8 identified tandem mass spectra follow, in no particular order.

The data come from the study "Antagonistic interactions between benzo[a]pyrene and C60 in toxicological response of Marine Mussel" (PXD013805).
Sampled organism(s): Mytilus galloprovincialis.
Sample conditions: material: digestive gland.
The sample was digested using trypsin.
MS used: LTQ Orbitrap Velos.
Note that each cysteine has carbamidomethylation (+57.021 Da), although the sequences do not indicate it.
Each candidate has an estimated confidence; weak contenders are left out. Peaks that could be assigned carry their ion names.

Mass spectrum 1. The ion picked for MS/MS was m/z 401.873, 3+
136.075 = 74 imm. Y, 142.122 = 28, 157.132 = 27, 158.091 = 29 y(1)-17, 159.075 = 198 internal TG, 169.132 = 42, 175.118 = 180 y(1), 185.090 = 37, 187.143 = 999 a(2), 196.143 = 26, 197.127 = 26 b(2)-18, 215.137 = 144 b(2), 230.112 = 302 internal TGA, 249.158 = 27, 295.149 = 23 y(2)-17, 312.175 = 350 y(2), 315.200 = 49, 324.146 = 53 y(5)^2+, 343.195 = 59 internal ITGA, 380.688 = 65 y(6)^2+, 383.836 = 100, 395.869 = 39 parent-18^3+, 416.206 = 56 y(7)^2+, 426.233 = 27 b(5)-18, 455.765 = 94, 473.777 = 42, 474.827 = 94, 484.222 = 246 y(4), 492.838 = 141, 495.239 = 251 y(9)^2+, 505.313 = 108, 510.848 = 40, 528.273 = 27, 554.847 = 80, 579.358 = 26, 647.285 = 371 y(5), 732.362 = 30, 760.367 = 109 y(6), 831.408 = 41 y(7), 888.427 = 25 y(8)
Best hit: TITGALYGDHR (prob. 0.99)
Monoisotopic mass: 1202.6044 Da | Bond coverage: 8 of 10 | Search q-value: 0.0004 | Residues the ladder does not order: T1-I2, G8-D9

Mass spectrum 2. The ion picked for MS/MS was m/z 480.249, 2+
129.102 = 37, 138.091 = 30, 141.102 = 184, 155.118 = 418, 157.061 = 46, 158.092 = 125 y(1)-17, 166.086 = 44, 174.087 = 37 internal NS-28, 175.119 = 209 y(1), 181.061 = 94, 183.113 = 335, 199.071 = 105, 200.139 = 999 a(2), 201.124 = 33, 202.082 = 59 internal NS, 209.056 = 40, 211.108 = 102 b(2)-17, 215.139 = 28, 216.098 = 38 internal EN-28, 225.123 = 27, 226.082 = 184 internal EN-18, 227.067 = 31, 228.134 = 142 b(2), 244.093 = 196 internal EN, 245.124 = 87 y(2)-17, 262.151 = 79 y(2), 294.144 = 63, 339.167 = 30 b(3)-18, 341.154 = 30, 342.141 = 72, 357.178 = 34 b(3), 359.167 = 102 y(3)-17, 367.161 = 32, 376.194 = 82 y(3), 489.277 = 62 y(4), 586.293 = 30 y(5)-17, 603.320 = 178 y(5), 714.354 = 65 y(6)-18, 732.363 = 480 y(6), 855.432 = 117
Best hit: NIENINSR (prob. 0.99)
Monoisotopic mass: 958.4832 Da | Bond coverage: 6 of 7 | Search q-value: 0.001 | Residues the ladder does not order: N1-I2

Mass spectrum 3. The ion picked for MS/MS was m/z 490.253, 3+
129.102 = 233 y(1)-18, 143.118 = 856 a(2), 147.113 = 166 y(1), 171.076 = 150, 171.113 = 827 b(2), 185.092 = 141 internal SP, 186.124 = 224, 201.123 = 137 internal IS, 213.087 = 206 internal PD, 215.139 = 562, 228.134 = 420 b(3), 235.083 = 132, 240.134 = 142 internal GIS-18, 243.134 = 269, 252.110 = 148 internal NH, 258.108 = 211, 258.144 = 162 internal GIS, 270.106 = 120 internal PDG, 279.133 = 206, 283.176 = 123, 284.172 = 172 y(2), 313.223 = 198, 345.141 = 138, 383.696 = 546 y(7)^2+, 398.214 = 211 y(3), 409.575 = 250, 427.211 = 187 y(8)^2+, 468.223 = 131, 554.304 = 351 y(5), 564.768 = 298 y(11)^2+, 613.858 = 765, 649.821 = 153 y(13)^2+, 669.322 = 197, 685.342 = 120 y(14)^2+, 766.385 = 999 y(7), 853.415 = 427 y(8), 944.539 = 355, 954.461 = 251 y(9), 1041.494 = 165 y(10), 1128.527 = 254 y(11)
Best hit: VAGISSTSPDGVNHK (prob. 0.99)
Monoisotopic mass: 1467.7318 Da | Bond coverage: 12 of 14 | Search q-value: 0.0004 | Residues the ladder does not order: P9-D10, G11-V12

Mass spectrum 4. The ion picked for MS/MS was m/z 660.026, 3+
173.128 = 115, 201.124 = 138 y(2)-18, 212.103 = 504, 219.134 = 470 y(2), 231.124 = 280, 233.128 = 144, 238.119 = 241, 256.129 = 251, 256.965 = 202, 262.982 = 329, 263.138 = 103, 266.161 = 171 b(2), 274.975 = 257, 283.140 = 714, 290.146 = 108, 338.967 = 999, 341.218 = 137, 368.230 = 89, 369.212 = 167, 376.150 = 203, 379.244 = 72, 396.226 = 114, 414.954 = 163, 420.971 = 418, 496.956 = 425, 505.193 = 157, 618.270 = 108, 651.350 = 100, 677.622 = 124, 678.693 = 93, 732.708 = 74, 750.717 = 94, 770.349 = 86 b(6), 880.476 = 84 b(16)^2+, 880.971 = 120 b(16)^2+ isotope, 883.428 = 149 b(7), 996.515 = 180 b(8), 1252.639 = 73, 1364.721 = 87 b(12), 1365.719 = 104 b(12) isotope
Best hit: KHPYDELLPSAIPNAISI (prob. 0.90)
Monoisotopic mass: 1977.0571 Da | Bond coverage: 6 of 17 | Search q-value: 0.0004 | Residues the ladder does not order: K1-H2, P3-E6, P9-I12, P13-I16, S17-I18

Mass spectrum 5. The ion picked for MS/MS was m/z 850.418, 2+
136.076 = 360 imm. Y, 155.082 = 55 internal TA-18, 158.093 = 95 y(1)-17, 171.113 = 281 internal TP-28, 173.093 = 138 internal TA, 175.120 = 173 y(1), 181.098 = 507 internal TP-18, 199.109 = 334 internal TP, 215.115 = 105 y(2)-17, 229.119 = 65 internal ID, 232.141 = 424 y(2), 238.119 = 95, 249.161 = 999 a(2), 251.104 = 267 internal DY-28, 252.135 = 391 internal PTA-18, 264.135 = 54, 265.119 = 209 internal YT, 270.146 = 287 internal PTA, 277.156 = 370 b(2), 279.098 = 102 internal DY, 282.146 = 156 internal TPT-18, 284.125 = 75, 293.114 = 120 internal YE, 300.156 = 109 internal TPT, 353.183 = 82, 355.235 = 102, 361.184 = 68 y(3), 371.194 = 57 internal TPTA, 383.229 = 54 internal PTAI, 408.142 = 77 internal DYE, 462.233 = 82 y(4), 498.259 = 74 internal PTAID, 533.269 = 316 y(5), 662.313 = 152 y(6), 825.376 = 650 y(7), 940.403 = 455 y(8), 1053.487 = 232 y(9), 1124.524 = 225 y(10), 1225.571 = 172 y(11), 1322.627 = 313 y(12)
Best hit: LYTPTAIDYEATEGR (prob. 0.99)
Monoisotopic mass: 1698.8101 Da | Bond coverage: 13 of 14 | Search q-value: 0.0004 | Residues the ladder does not order: L1-Y2

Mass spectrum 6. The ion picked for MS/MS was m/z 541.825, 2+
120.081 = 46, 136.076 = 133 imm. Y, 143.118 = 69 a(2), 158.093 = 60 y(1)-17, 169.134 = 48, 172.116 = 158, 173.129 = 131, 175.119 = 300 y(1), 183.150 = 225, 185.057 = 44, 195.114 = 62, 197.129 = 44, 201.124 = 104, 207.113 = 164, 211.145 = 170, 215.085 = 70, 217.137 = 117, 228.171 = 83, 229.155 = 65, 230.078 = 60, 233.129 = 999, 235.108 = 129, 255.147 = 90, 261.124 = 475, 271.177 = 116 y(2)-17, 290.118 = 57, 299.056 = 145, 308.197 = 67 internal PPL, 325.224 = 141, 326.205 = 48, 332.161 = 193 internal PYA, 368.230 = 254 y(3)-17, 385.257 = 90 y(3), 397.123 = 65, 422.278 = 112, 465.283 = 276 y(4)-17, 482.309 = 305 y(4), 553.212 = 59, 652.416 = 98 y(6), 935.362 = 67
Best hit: GIPYAVPPLR (prob. 0.90)
Monoisotopic mass: 1081.6284 Da | Bond coverage: 4 of 9 | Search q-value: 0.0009 | Residues the ladder does not order: G1-Y4, A5-V6, P8-L9

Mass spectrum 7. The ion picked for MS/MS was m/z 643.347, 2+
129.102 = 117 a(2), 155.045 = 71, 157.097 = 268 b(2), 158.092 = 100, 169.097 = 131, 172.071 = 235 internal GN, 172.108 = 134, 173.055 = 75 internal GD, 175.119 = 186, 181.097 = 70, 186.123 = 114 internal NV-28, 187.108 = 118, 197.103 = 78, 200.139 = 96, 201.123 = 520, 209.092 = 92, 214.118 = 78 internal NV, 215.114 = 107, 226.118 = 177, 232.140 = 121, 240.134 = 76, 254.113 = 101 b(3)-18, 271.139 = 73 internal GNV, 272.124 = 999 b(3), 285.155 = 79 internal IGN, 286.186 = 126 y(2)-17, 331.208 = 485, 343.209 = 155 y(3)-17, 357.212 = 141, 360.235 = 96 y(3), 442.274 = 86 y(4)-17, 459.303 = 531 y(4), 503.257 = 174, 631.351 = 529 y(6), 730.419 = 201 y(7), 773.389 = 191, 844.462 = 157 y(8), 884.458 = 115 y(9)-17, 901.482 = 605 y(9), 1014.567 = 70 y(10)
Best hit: VGDIGNVGDVGRK (prob. 0.99)
Monoisotopic mass: 1284.6786 Da | Bond coverage: 8 of 12 | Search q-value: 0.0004 | Residues the ladder does not order: V1-G2, G8-D9, G11-K13

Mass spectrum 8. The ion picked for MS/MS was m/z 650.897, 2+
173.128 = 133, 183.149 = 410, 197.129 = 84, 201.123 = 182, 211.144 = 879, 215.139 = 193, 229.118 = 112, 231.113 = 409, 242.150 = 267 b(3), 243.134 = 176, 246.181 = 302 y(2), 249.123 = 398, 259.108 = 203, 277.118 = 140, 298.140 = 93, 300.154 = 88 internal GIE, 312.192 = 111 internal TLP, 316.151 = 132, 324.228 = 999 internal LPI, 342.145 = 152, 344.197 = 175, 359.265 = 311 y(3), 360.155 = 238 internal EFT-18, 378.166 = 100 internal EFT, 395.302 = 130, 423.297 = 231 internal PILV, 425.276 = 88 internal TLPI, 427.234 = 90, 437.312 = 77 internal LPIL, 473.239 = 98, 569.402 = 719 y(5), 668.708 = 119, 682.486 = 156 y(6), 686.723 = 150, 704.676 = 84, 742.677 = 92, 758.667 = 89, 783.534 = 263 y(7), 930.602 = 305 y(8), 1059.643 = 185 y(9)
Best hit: AGIEFTLPILVK (prob. 0.99)
Monoisotopic mass: 1299.7802 Da | Bond coverage: 7 of 11 | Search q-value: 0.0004 | Residues the ladder does not order: A1-I3, P8-I9, V11-K12